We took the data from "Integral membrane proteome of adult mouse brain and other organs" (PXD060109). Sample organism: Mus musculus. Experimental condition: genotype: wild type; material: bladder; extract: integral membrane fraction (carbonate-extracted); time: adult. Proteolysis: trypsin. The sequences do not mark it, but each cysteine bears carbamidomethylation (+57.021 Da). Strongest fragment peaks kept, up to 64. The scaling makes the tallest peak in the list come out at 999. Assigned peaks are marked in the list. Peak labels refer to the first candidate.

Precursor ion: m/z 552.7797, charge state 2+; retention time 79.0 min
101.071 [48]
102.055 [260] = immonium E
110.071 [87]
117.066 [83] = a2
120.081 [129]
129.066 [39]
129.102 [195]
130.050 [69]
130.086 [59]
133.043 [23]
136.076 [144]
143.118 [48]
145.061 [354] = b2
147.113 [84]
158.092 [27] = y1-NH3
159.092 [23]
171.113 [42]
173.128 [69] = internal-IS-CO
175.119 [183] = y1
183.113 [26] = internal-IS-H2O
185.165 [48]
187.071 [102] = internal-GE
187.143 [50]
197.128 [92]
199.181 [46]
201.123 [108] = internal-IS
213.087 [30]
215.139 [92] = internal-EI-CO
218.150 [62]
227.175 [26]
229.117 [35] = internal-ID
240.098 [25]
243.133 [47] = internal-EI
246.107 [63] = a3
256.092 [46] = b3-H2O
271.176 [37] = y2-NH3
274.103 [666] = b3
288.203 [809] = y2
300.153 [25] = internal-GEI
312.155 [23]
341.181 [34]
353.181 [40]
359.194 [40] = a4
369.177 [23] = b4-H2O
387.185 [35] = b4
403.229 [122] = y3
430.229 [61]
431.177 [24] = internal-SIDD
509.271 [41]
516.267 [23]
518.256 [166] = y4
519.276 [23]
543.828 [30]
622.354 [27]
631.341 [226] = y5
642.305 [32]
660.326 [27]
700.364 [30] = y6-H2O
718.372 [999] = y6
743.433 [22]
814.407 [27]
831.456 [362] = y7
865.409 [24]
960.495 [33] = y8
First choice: SGEISIDDIR
P(correct): 99%
Not ruled out: -
Mods: none
Elemental formula: C45H77N13O19
Calculated mass: 1103.5459 Da
Matched intensity: 74%
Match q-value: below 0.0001
Protein: Neuropilin-2 (Nrp2, O35375)
Protein positions: 781-790
Neutral mass: 1103.545 Da
Order not shown by the fragments: S1-G2